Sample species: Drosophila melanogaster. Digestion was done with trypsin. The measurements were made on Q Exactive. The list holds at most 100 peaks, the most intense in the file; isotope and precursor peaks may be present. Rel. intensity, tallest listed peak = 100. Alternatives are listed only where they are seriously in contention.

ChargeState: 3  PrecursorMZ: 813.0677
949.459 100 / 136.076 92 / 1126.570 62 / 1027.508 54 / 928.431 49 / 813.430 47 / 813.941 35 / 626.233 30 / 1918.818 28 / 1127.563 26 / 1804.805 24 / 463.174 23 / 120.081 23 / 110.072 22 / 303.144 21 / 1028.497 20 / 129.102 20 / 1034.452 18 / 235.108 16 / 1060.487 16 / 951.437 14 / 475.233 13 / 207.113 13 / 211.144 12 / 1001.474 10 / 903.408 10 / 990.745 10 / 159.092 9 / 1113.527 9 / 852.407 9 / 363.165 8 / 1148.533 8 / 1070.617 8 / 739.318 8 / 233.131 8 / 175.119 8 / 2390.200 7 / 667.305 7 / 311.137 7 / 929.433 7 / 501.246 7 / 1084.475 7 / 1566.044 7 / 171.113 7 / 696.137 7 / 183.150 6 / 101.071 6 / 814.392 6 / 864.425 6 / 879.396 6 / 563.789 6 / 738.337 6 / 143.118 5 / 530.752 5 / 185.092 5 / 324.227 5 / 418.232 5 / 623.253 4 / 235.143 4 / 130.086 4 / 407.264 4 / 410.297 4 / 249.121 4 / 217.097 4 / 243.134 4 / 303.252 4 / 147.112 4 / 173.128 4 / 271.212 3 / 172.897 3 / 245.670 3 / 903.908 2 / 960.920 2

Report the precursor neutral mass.
It is 2436.181 Da, since (m/z − 1.00728) × 3 gives that value.

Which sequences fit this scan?
KGIEGVNDDVVYAQPLIYC[Carbamidomethyl]HF
Estimated confidence: firm
Not ruled out: none close

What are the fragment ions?
ion	m/z
imm(Q)	101.071
imm(H)	110.072
imm(F)	120.081
imm(Y)	136.076
int. GI-CO	143.118
int. GI	171.113
int. PL-CO	183.150
int. YA-CO	207.113
int. PL	211.144
int. YA	235.108
b5++	243.134
a3	271.212
y2	303.144
int. PLI	324.227
int. YAQ	363.165
y3	463.174
y7++	475.233
y8-NH3++	530.752
b11++	563.789
y4	626.233
y5	739.318
y6	852.407
b9	928.431
b9 isotope	929.433
y7	949.459
b10	1027.508
y8-NH3	1060.487
b11	1126.570
y9	1148.533